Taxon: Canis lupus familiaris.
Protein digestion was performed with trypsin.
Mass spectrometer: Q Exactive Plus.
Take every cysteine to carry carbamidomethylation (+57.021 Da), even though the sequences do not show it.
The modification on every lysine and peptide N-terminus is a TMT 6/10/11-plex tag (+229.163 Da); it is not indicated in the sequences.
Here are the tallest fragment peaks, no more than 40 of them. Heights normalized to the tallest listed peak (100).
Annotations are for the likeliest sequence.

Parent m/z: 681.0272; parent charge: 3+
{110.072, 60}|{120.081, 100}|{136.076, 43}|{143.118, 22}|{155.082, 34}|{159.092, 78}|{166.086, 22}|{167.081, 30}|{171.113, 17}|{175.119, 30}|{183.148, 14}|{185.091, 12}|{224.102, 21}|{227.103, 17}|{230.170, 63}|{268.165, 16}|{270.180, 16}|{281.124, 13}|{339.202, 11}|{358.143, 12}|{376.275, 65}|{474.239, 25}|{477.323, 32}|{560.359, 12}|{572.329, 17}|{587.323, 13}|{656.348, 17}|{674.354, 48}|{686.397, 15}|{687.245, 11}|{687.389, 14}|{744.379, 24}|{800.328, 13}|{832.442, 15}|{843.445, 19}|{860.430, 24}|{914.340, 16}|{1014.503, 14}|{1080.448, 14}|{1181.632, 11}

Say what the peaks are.
120.08 -> imm. F; 159.09 -> imm. W; 230.17 -> tag ion; 110.07 -> imm. H; 674.35 -> b4; 155.08 -> int. PG; 175.12 -> y1; 474.24 -> b2; 744.38 -> y6; 860.43 -> b5; 143.12 -> int. GL-CO; 843.45 -> y7; 656.35 -> b4-H2O; 171.11 -> int. GL; 572.33 -> y4; 268.17 -> int. PGL; 832.44 -> a5; 1014.50 -> b7; 587.32 -> b3; 1181.63 -> y11; 339.20 -> int. PGLA

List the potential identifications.
EDLSWPGLAVGDLFHR
P(correct): 99%

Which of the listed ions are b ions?
b2, b3, b4, b5 and b7.

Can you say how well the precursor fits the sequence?
Theoretical m/z 681.0283; mass error -1.7 ppm.

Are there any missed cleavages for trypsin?
Zero missed sites.

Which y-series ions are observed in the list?
y1, y4, y6, y7 and y11.